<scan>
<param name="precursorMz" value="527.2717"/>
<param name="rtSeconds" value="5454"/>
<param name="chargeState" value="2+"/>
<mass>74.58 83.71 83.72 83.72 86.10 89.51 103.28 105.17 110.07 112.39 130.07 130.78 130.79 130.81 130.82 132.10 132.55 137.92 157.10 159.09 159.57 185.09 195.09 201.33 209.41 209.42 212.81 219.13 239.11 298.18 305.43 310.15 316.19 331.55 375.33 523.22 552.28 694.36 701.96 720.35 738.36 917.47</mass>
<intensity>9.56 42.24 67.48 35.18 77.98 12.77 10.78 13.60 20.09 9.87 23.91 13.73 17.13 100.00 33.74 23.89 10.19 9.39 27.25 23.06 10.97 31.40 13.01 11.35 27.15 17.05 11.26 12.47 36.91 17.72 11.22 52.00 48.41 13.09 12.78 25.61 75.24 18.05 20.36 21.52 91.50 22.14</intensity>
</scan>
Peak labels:
86.10: L/I immonium
110.07: H immonium
132.10: y_1
157.10: internal PS-CO
159.09: W immonium
185.09: internal PS
219.13: y_2
239.11: b_2
298.18: y_3-H2O
310.15: b_3
316.19: y_3
552.28: b_5
720.35: b_6-H2O
738.36: b_6
Call: THALEWPSL
Assignment confidence: 99%
PTMs: none | Molecular formula: C49H72N12O14 | Calculated monoisotopic mass: 1052.5291 Da | Precursor error: -0.2 ppm | Explained intensity: 47% | Cleavages seen: 6 of 8 | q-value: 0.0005 | Protein's organism: Homo sapiens

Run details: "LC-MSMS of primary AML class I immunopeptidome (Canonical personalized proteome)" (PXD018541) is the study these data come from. Species: Homo sapiens. Sample conditions: material: leukemic blasts; clinical group: acute myeloid leukemia; extract: MHC class I peptides. Which protease was used? None; the peptides were measured undigested. Measurements were performed with Q Exactive HF as the instrument.